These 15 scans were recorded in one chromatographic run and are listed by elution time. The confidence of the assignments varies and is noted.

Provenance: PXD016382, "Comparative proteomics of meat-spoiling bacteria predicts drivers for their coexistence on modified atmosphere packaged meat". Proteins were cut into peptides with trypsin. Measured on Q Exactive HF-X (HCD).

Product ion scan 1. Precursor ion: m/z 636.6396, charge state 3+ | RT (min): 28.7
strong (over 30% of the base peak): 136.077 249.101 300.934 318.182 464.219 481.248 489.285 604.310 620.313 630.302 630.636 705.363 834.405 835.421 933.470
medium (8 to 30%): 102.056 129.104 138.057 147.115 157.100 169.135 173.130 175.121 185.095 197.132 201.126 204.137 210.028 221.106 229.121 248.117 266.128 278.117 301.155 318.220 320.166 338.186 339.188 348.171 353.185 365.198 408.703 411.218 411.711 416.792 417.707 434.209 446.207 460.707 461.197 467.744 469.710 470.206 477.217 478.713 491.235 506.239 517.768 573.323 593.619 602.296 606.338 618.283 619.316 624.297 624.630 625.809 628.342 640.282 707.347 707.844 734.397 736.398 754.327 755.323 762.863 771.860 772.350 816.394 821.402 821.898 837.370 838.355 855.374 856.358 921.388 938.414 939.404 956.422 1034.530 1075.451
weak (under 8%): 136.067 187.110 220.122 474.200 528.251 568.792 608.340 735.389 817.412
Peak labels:
175.121: y1
489.285: y4
604.310: y5
705.363: y6
353.185: y6 2+
834.405: y7
417.707: y7 2+
933.470: y8
1034.530: y9
517.768: y9 2+
625.809: y11 2+
771.860: y13 2+
821.402: y14 2+
593.619: y15 3+
266.128: b2
365.198: b3
816.394: y7-H2O
408.703: y7-H2O 2+
248.117: b2-H2O
249.101: b2-NH3
348.171: b3-NH3
477.217: b4-NH3
640.282: b5-NH3
754.327: b6-H2O
855.374: b7-H2O
856.358: b7-NH3
956.422: b8-H2O
478.713: b8-H2O 2+
528.251: b9-H2O 2+
630.302: p-H2O 3+
630.636: p-NH3 3+
301.155: int(DGK)
102.056: immonium E
136.077: immonium Y
821.898: y14 2+ isotope
Peptide matches: {"QHVEYDTTVETDGKER isolated at M+1": "confident, 99%"}

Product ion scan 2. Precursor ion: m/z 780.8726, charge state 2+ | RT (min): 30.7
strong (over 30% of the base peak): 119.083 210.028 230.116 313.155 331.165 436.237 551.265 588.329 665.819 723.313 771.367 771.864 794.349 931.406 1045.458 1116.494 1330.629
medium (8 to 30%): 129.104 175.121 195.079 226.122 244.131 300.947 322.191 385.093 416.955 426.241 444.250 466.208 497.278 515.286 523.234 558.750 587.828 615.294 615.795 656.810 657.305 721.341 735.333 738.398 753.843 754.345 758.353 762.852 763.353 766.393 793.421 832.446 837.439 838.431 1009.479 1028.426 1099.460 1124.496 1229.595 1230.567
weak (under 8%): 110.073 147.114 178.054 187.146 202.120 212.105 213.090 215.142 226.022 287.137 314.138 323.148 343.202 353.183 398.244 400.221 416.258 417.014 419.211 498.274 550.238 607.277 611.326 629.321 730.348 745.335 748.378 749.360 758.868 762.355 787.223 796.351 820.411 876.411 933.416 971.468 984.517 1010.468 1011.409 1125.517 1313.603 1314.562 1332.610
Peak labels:
175.121: y1
322.191: y2
436.237: y3
551.265: y4
723.313: y6
794.349: y7
931.406: y8
466.208: y8 2+
1045.458: y9
523.234: y9 2+
1116.494: y10
558.750: y10 2+
615.294: y11 2+
1330.629: y12
665.819: y12 2+
230.116: b2
331.165: b3
444.250: b4
515.286: b5
766.393: b7
837.439: b8
1009.479: b10
1028.426: y9-NH3
1099.460: y10-NH3
550.238: y10-NH3 2+
1313.603: y12-NH3
656.810: y12-H2O 2+
657.305: y12-NH3 2+
721.341: y13-NH3 2+
212.105: b2-H2O
213.090: b2-NH3
313.155: b3-H2O
314.138: b3-NH3
426.241: b4-H2O
497.278: b5-H2O
611.326: b6-H2O
748.378: b7-H2O
749.360: b7-NH3
820.411: b8-NH3
202.120: a2
416.258: a4
738.398: a7
771.367: p-H2O 2+
771.864: p-NH3 2+
187.146: int(TL-CO)
215.142: int(TL)
323.148: int(ANH)
343.202: int(QTL)
400.221: int(TLAN)
110.073: immonium H
615.795: y11 2+ isotope
Peptide matches: {"TQTLANHAGDDNFR isolated at M+1": "confident, 99%"}

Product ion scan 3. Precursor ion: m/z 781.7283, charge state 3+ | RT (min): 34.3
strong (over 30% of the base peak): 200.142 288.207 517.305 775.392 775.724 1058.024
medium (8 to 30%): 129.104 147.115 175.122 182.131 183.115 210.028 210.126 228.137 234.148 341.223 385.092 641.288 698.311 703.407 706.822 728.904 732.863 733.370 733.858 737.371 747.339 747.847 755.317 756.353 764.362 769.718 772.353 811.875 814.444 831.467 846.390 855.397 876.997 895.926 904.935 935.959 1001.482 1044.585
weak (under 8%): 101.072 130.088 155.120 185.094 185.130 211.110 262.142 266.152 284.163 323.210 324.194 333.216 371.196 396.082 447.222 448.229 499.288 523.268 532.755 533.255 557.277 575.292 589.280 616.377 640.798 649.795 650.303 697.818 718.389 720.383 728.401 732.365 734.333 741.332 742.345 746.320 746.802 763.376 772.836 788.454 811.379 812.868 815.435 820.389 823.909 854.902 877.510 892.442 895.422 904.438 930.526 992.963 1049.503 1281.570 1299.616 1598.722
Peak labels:
147.115: y1
234.148: y2
333.216: y3
517.305: y5
616.377: y6
703.407: y7
831.467: y8
1044.585: y10
823.909: y15 2+
892.442: y16 2+
935.959: y17 2+
1001.482: y18 2+
1058.024: y19 2+
228.137: b2
341.223: b3
649.795: b11 2+
706.822: b12 2+
756.353: b13 2+
820.389: b14 2+
129.104: y1-H2O
130.088: y1-NH3
499.288: y5-H2O
814.444: y8-NH3
992.963: y18-NH3 2+
1049.503: y19-NH3 2+
210.126: b2-H2O
211.110: b2-NH3
323.210: b3-H2O
324.194: b3-NH3
532.755: b9-H2O 2+
533.255: b9-NH3 2+
1281.570: b11-NH3
640.798: b11-H2O 2+
641.288: b11-NH3 2+
697.818: b12-H2O 2+
698.311: b12-NH3 2+
747.847: b13-NH3 2+
811.379: b14-H2O 2+
811.875: b14-NH3 2+
854.902: b15-H2O 2+
855.397: b15-NH3 2+
904.438: b16-H2O 2+
904.935: b16-NH3 2+
101.072: a1
200.142: a2
775.392: p-H2O 3+
775.724: p-NH3 3+
185.094: int(PS)
266.152: int(SVP-H2O)
284.163: int(SVP)
371.196: int(SVPS)
Peptide matches: {"QVIMSHRDDTDNVQSVPSVSK isolated at M+1": "confident, 99%"}

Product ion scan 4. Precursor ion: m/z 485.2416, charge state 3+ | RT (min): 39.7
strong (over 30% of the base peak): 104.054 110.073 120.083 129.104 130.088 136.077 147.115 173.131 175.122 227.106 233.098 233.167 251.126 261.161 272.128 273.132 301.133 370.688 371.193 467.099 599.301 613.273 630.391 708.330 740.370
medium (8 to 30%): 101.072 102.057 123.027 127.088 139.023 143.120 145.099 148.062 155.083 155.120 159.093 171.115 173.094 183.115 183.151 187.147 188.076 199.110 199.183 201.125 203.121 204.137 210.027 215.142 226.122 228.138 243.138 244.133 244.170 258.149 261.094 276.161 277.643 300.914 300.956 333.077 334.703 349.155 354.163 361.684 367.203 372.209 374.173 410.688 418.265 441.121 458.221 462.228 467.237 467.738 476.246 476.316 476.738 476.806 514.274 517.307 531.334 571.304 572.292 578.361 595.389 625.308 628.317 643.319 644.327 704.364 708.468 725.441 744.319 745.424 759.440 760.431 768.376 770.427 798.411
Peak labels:
147.115: y1
204.137: y2
367.203: y3
514.274: y4
643.319: y5
740.370: y6
370.688: y6 2+
301.133: b2
599.301: b5
129.104: y1-H2O
130.088: y1-NH3
625.308: y5-H2O
361.684: y6-H2O 2+
354.163: b3-H2O
571.304: a5
349.155: int(YAN)
374.173: int(PEF)
102.057: immonium E
110.073: immonium H
120.083: immonium F
136.077: immonium Y
371.193: y6 2+ isotope
644.327: y5 isotope
Peptide matches: {"HYANINPEFYGK isolated at M+1": "confident, 98%"}

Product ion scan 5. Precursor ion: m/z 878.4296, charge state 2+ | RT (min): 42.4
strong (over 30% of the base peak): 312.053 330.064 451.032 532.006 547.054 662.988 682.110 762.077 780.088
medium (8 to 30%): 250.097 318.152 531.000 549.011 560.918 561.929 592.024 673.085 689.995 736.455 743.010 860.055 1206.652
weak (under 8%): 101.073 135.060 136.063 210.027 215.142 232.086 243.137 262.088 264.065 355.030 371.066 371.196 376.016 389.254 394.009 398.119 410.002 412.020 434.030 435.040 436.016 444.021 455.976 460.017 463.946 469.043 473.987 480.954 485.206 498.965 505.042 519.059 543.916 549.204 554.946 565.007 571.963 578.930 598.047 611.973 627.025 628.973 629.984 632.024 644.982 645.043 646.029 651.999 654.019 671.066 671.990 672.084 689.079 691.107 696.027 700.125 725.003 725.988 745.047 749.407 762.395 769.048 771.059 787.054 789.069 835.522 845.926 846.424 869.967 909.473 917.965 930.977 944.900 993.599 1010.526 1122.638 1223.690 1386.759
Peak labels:
909.473: y8
1010.526: y9
1206.652: y11
549.204: b5
485.206: b5-CH4SO
845.926: p-CH4SO 2+
846.424: p-CH4SO 2+ isotope
Peptide matches: {"ASENM[Oxidation]PVTFNGTTELK isolated at M+1": "doubtful, 30%"}

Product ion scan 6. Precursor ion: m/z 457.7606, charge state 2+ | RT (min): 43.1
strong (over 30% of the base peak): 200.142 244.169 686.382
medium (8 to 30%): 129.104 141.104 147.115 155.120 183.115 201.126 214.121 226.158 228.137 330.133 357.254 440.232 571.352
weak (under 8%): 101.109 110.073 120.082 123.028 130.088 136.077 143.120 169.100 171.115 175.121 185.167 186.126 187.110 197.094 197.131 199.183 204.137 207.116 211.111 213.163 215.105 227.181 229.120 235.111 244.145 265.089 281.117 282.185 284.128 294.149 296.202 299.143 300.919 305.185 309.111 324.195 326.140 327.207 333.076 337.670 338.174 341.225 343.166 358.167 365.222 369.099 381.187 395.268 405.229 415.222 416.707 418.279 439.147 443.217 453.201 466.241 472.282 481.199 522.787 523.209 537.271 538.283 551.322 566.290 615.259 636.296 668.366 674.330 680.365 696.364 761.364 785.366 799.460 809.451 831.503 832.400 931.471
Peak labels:
147.115: y1
244.169: y2
357.254: y3
472.282: y4
571.352: y5
686.382: y6
799.460: y7
228.137: b2
343.166: b3
129.104: y1-H2O
130.088: y1-NH3
226.158: y2-H2O
668.366: y6-H2O
211.111: b2-NH3
326.140: b3-NH3
200.142: a2
187.110: int(DV-CO)
201.126: int(ID-CO)
215.105: int(DV)
229.120: int(ID)
330.133: int(DVD)
443.217: int(IDVD)
101.109: immonium K
Peptide matches: {"NIDVDIPK isolated at M+1": "confident, 99%"}

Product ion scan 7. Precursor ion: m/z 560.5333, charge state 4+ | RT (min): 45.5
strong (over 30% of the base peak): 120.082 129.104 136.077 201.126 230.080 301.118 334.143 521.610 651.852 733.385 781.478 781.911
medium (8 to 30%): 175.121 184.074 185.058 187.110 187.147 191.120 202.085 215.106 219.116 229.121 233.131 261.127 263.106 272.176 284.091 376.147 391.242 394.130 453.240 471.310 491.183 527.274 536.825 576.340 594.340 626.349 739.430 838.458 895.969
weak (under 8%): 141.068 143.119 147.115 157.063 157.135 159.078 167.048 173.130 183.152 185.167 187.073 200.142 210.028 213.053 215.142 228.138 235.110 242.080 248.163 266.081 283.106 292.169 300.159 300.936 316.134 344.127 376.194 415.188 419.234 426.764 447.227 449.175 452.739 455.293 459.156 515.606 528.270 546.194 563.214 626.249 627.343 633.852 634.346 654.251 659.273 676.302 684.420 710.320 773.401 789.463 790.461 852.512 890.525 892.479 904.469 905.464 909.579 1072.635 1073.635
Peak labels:
175.121: y1
272.176: y2
471.310: y4
684.420: y6
781.478: y7
391.242: y7 2+
909.579: y8
455.293: y8 2+
1072.635: y9
536.825: y9 2+
594.340: y10 2+
651.852: y11 2+
733.385: y12 2+
781.911: y13 2+
521.610: y13 3+
838.458: y14 2+
895.969: y15 2+
230.080: b2
301.118: b3
563.214: b5
676.302: b6
773.401: y13-NH3 2+
213.053: b2-NH3
283.106: b3-H2O
284.091: b3-NH3
546.194: b5-NH3
659.273: b6-NH3
202.085: a2
159.078: int(DA-CO)
187.073: int(DA)
191.120: int(AF-CO)
200.142: int(AK)
201.126: int(DL-CO)
219.116: int(AF)
229.121: int(DL)
233.131: int(PY-CO)
235.110: int(FD-CO)
261.127: int(PY)
263.106: int(FD)
292.169: int(YK)
334.143: int(DAF)
376.194: int(FDL)
394.130: int(YDD)
447.227: int(AFDL)
449.175: int(DAFD)
491.183: int(PYDD)
654.251: int(PYDDY)
120.082: immonium F
136.077: immonium Y
1073.635: y9 isotope
Peptide matches: {"NDAFDLPYDDYKPNVAKPR isolated at M+1": "confident, 99%"}

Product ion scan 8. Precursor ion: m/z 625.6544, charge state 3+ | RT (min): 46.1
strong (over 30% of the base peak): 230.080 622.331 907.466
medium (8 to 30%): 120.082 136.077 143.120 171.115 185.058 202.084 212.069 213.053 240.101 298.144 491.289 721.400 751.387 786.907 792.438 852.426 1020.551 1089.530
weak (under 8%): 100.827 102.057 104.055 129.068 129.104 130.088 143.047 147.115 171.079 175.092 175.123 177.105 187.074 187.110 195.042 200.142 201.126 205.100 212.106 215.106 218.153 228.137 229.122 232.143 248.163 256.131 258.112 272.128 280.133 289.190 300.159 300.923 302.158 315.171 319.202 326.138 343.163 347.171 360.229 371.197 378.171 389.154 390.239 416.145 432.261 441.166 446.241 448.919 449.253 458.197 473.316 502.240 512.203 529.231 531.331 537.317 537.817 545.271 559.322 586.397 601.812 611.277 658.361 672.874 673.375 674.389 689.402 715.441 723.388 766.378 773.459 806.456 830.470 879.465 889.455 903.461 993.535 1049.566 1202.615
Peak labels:
147.115: y1
531.331: y4
903.461: y7
1089.530: y9
545.271: y9 2+
1202.615: y10
601.812: y10 2+
751.387: y13 2+
786.907: y14 2+
852.426: y15 2+
171.115: b2
302.158: b3
129.104: y1-H2O
130.088: y1-NH3
143.120: a2
102.057: immonium E
104.055: immonium M
Peptide matches: {"AVMAGEILGENEERLDK isolated at M+1": "confident, 99%"}

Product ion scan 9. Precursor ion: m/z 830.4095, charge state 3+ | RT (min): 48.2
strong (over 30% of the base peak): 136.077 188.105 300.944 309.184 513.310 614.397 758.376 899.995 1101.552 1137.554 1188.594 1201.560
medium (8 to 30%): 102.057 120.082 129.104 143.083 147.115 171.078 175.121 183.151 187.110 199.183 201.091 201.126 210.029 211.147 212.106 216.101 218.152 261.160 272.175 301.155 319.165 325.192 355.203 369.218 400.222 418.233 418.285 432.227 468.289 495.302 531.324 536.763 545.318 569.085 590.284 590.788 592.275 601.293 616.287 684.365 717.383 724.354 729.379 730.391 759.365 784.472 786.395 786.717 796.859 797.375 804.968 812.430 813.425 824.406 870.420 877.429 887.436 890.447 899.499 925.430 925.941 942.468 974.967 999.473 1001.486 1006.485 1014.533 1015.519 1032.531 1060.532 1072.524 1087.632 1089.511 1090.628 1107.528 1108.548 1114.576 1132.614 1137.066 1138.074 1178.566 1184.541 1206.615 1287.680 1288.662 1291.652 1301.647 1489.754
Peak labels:
147.115: y1
218.152: y2
925.430: y16 2+
974.967: y17 2+
1137.066: y20 2+
758.376: y20 3+
216.101: b2
129.104: y1-H2O
201.126: y2-NH3
1178.566: y21-H2O 2+
1015.519: b9-H2O
188.105: a2
824.406: p-NH3 3+
136.077: immonium Y
Peptide matches: {"NTPNIVAWHDTDYAGHAMYLAK isolated at M+1": "tentative, 60%"}

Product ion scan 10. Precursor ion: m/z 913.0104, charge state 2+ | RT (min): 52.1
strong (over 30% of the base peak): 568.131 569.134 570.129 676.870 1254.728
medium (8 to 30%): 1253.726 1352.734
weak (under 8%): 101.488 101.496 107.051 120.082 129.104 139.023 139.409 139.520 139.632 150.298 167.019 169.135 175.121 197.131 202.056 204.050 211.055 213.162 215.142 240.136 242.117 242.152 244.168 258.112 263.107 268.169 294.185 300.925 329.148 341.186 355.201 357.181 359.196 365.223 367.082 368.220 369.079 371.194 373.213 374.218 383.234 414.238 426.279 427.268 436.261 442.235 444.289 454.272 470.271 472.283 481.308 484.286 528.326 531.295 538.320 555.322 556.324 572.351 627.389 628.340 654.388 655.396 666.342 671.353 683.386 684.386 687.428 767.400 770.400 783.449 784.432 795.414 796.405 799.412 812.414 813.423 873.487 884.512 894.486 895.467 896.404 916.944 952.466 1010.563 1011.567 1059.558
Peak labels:
175.121: y1
687.428: y6
873.487: y8
1059.558: y10
628.340: y12 2+
1352.734: y13
676.870: y13 2+
215.142: b2
373.213: b4
472.283: b5
556.324: y5-H2O
197.131: b2-H2O
268.169: b3-H2O
355.201: b4-H2O
454.272: b5-H2O
444.289: a5
Peptide matches: {"ITASVPPVADADIASLQR isolated at M+1": "fairly confident, 90%"}

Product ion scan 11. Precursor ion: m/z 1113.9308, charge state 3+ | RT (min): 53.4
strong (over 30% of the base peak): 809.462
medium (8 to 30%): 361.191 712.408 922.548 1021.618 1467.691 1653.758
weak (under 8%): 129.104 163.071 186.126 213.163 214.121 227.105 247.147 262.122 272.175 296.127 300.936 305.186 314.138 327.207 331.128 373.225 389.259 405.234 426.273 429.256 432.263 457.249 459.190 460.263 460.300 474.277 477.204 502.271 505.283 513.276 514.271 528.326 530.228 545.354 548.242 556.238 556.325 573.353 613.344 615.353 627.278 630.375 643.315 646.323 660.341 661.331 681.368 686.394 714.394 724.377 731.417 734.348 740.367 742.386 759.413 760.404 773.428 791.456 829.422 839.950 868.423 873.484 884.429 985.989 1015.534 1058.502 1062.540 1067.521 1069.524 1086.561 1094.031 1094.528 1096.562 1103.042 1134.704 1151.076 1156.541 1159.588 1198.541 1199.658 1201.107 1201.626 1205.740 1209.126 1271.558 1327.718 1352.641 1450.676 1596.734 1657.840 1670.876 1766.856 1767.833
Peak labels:
305.186: y3
615.353: y6
712.408: y7
809.462: y8
405.234: y8 2+
922.548: y9
1021.618: y10
1134.704: y11
1205.740: y12
389.259: b3
460.300: b4
686.394: b6
773.428: b7
1015.534: b9
1199.658: b11
1327.718: b12
1657.840: b15
829.422: b15 2+
985.989: b18 2+
1067.521: b19 2+
1103.042: b20 2+
1159.588: b21 2+
1209.126: b22 2+
129.104: y1-H2O
791.456: y8-H2O
186.126: b3-H2O 2+
1094.031: b20-H2O 2+
1094.528: b20-NH3 2+
1151.076: b21-NH3 2+
213.163: int(IV)
214.121: int(NV)
227.105: int(PE)
296.127: int(PES-H2O)
314.138: int(PES)
331.128: int(ESN)
429.256: int(LFAP)
459.190: int(ESNQ)
477.204: int(PESY)
505.283: int(PPPNV)
548.242: int(PESYA)
627.278: int(PESNQA)
661.331: int(PESYAI)
Peptide matches: {"KLFAPESNQAIQSNEPESYAIVIPPPNVTGK isolated at M+1": "confident, 99%"}

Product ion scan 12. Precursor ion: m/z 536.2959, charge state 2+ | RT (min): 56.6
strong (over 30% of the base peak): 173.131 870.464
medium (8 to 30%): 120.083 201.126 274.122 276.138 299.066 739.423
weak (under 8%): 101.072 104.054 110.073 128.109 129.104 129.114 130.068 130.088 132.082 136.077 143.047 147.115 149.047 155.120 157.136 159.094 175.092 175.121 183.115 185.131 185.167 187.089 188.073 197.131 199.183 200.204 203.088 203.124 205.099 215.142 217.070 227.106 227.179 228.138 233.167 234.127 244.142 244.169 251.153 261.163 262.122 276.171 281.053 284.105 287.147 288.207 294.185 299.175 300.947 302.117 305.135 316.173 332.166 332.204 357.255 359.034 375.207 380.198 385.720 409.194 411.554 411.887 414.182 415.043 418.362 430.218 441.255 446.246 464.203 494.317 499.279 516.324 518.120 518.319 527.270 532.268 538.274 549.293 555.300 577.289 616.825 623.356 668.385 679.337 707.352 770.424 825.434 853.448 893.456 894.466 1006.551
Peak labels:
147.115: y1
294.185: y2
441.255: y3
555.300: y4
668.385: y5
739.423: y6
870.464: y7
201.126: b2
332.166: b3
129.104: y1-H2O
130.088: y1-NH3
538.274: y4-NH3
183.115: b2-H2O
173.131: a2
157.136: int(AI-CO)
175.092: int(MA-CO)
185.131: int(AI)
203.088: int(MA)
228.138: int(IN)
234.127: int(NF-CO)
262.122: int(NF)
299.175: int(AIN)
316.173: int(MAI)
375.207: int(INF)
409.194: int(NFF)
430.218: int(MAIN)
446.246: int(AINF)
104.054: immonium M
120.083: immonium F
Peptide matches: {"TVMAINFFK isolated at M+1": "confident, 99%"}

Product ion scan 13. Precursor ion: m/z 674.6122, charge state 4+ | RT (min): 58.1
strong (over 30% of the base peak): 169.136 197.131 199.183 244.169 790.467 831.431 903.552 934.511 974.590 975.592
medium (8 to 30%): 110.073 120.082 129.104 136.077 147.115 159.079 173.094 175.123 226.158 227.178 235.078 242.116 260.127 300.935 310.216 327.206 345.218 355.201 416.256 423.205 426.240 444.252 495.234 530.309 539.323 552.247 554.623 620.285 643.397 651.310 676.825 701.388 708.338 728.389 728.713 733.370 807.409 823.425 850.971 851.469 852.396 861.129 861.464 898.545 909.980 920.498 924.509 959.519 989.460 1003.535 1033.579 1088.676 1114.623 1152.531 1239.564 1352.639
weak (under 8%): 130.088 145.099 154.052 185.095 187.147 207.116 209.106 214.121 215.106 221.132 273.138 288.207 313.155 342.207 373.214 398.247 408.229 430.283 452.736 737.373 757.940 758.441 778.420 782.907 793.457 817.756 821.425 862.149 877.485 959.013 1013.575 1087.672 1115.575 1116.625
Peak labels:
147.115: y1
244.169: y2
345.218: y3
737.373: y6
852.396: y7
989.460: y8
495.234: y8 2+
1152.531: y9
1239.564: y10
620.285: y10 2+
1352.639: y11
676.825: y11 2+
733.370: y12 2+
782.907: y13 2+
831.431: y14 2+
554.623: y14 3+
959.013: y17 2+
823.425: y22 3+
227.178: b2
342.207: b3
778.420: b7
877.485: b8
934.511: b9
1033.579: b10
817.756: b22 3+
129.104: y1-H2O
130.088: y1-NH3
226.158: y2-H2O
327.206: y3-H2O
199.183: a2
310.216: int(PVI)
423.205: int(DVAH)
110.073: immonium H
120.082: immonium F
136.077: immonium Y
959.519: y17 2+ isotope
Peptide matches: {"IIDVAHEVGVPVILSYHDFNMTPK isolated at M+1": "confident, 99%"}

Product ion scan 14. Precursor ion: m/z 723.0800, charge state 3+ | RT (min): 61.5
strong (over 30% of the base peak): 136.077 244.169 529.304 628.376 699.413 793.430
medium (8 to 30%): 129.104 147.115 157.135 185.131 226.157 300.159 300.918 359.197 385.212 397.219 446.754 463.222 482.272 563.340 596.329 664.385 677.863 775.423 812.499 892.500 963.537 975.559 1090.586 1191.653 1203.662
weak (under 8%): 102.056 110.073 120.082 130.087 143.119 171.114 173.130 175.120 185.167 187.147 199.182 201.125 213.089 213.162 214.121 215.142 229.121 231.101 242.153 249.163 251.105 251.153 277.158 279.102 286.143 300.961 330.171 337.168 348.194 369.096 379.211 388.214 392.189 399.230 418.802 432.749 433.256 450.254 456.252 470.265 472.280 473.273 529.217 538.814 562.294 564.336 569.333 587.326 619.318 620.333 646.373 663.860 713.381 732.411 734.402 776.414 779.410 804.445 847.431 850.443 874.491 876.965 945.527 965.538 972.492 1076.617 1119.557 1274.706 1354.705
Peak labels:
147.115: y1
244.169: y2
359.197: y3
472.280: y4
529.304: y5
628.376: y6
699.413: y7
812.499: y8
975.559: y9
1090.586: y10
1203.662: y11
1274.706: y12
251.153: b2
379.211: b3
450.254: b4
563.340: b5
664.385: b6
793.430: b7
397.219: b7 2+
892.500: b8
446.754: b8 2+
963.537: b9
482.272: b9 2+
1076.617: b10
538.814: b10 2+
1191.653: b11
596.329: b11 2+
1354.705: b12
677.863: b12 2+
734.402: b13 2+
129.104: y1-H2O
130.087: y1-NH3
226.157: y2-H2O
646.373: b6-H2O
775.423: b7-H2O
388.214: b7-H2O 2+
874.491: b8-H2O
945.527: b9-H2O
473.273: b9-H2O 2+
587.326: b11-H2O 2+
143.119: int(VA-CO)
157.135: int(AL-CO)
171.114: int(VA)
185.131: int(AL)
187.147: int(LT-CO)
201.125: int(EV-CO)
213.089: int(DP)
215.142: int(LT)
229.121: int(EV)
231.101: int(TE)
249.163: int(YL-CO)
251.105: int(DY-CO)
277.158: int(YL)
279.102: int(DY)
286.143: int(GID)
300.159: int(EVA)
330.171: int(TEV)
337.168: int(HQA)
348.194: int(YLA)
385.212: int(VGID)
392.189: int(LDY)
399.230: int(VALD)
463.222: int(ALDY)
102.056: immonium E
110.073: immonium H
136.077: immonium Y
Peptide matches: {"IHQALTEVALDYLAVGIDPK isolated at M+1": "confident, 99%"}

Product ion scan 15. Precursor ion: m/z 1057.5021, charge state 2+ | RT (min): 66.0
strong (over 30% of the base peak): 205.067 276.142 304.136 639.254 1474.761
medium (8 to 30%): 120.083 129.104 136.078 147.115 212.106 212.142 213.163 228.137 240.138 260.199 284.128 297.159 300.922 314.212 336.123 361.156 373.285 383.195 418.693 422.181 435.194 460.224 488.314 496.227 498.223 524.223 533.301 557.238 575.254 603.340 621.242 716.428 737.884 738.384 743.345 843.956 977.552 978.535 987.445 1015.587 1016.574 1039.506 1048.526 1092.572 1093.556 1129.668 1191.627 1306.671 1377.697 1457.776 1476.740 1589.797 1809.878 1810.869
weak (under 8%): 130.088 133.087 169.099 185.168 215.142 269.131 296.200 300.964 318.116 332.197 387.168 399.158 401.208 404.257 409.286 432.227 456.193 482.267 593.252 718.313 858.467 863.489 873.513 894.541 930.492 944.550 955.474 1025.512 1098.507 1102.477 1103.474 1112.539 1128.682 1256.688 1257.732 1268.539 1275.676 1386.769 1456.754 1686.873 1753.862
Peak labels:
147.115: y1
260.199: y2
373.285: y3
488.314: y4
603.340: y5
716.428: y6
863.489: y7
977.552: y8
1092.572: y9
1191.627: y10
1306.671: y11
1377.697: y12
1474.761: y13
737.884: y13 2+
1589.797: y14
1809.878: y16
205.067: b2
304.136: b3
361.156: b4
524.223: b5
639.254: b6
129.104: y1-H2O
130.088: y1-NH3
1456.754: y13-H2O
240.138: b3-CH4SO
297.159: b4-CH4SO
460.224: b5-CH4SO
575.254: b6-CH4SO
621.242: b6-H2O
743.345: b8-CH4SO
276.142: a3
496.227: a5
169.099: int(PA)
284.128: int(DPA)
336.123: int(GYD)
383.195: int(PADV)
399.158: int(DPAD)
435.194: int(VGYD)
498.223: int(PADVD)
120.083: immonium F
136.078: immonium Y
738.384: y13 2+ isotope
1810.869: y16 isotope
Peptide matches: {"M[Oxidation]GVGYDPADVDNFLDDIIK isolated at M+1": "confident, 99%"}